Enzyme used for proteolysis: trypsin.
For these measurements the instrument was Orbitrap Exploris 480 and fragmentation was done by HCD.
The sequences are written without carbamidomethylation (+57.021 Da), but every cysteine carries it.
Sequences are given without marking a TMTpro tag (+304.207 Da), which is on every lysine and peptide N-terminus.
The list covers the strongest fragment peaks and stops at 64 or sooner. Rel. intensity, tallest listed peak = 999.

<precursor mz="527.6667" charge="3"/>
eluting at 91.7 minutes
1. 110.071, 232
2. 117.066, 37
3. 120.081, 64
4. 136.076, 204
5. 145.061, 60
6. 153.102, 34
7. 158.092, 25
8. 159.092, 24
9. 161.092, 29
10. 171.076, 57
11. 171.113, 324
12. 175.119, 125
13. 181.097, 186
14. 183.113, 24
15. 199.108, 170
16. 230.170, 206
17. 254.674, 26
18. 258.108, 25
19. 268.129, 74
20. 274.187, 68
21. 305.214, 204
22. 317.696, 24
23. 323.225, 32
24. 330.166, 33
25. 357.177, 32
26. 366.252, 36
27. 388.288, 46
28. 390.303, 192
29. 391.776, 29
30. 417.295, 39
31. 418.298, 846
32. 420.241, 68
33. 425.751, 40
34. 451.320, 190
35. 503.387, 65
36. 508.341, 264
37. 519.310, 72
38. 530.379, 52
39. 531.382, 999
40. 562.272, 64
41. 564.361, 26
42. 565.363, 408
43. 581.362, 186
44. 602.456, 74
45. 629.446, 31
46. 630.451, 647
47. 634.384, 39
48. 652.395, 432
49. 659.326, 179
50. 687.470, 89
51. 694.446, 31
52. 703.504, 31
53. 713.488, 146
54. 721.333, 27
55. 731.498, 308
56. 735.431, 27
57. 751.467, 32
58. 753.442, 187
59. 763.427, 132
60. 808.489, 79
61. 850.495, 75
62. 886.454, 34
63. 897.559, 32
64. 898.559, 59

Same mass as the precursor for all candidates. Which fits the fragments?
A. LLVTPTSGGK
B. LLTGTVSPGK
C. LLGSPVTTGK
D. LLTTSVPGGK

A, peptide LLVTPTSGGK.

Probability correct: 99%
Ions assigned: 451.32 is y1; 508.34 is y2; 254.67 is y2++; 565.36 is y3; 652.40 is y4; 753.44 is y5; 850.50 is y6; 425.75 is y6++; 418.30 is b1; 531.38 is b2; 630.45 is b3; 731.50 is b4; 634.38 is y4-H2O; 317.70 is y4-H2O++; 735.43 is y5-H2O; 713.49 is b4-H2O; 390.30 is a1; 503.39 is a2; 602.46 is a3; 703.50 is a4; 117.07 is int. SG-CO; 145.06 is int. SG; 171.11 is int. TP-CO; 181.10 is int. TP-H2O; 199.11 is int. TP; 305.21 is tag ion